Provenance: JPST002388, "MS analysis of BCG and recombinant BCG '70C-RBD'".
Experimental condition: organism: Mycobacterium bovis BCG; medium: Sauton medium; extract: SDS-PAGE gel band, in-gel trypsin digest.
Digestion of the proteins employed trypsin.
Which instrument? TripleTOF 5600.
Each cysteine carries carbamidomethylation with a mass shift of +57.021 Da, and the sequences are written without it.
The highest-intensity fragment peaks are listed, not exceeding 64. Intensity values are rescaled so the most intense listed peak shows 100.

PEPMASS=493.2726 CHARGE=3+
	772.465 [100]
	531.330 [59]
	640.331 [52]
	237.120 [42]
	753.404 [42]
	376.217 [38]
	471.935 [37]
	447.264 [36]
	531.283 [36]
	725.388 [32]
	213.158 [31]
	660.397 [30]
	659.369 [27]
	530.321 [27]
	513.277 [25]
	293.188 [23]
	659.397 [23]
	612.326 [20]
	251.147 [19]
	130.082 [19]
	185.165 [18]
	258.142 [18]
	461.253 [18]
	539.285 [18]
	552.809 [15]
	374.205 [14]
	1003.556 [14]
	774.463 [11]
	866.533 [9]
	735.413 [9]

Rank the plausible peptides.
M(ox)LLHTILTYTQK (very high, 99%)

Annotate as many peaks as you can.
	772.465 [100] n/a
	531.330 [59] n/a
	640.331 [52] y5
	237.120 [42] n/a
	753.404 [42] y6
	376.217 [38] y3
	471.935 [37] n/a
	447.264 [36] n/a
	531.283 [36] n/a
	725.388 [32] b6
	213.158 [31] n/a
	660.397 [30] n/a
	659.369 [27] n/a
	530.321 [27] n/a
	513.277 [25] n/a
	293.188 [23] n/a
	659.397 [23] n/a
	612.326 [20] b5
	251.147 [19] n/a
	130.082 [19] n/a
	185.165 [18] n/a
	258.142 [18] y2-NH3
	461.253 [18] n/a
	539.285 [18] y4
	552.809 [15] y9 2+
	374.205 [14] b3
	1003.556 [14] n/a
	774.463 [11] n/a
	866.533 [9] n/a
	735.413 [9] y6-H2O

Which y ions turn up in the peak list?
y3, y4, y5, y6 and y9.

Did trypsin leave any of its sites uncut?
Zero missed sites.

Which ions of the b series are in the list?
b3, b5 and b6.

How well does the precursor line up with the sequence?
m/z (calc) = 493.2743; error = -3.4 ppm.